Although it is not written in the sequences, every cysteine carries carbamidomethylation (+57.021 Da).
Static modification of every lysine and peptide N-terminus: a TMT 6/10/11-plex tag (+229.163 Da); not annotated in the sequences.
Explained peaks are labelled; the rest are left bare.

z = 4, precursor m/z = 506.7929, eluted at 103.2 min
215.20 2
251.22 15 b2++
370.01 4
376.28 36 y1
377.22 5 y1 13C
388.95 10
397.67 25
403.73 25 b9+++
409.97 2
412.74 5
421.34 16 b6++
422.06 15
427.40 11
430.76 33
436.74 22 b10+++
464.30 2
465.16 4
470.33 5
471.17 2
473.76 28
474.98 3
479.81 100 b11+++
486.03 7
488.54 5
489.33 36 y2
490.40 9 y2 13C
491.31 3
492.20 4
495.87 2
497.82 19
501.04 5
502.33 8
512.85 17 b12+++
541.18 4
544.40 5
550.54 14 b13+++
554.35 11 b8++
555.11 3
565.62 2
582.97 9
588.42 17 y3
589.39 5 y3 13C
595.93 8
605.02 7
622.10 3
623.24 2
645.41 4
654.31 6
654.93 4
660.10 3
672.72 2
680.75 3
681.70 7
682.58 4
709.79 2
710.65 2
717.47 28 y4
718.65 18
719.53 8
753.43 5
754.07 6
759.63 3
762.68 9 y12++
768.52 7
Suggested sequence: RDPSVGEHTVEVLK
Reliability: 0.99
Calculated monoisotopic mass: 2023.1468 Da
Precursor mass error: -2.1 ppm
Backbone bonds with an ion: 8 of 13
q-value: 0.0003
Neutral mass: 2023.142 Da
Order taken from the database: R1-D2, P3-G6, E7-H8

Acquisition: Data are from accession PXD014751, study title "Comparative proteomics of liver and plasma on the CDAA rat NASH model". Organism of origin: Rattus norvegicus. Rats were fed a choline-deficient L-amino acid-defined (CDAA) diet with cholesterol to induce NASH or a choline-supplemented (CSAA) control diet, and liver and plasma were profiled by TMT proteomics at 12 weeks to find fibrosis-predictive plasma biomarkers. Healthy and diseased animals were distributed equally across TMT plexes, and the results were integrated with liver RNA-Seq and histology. Liver homogenised, or plasma depleted of six abundant proteins; SDS denaturation, TCEP/iodoacetamide, acetone precipitation, trypsin/LysC digest, TMT labelling, high-pH reversed-phase fractionation into 8 fractions; nanoLC C18 75 cm, Orbitrap Fusion Lumos SPS-MS3. Recorded for this sample: strain: Han Wistar (RjHan:WI); time: 12 weeks on diet; diet: CDAA and CSAA animals mixed in one TMT plex. Protein cleavage by trypsin. Instrument = Orbitrap Fusion Lumos; fragmentation = CID. Low-resolution MS/MS; allow 0.5 m/z on fragment masses.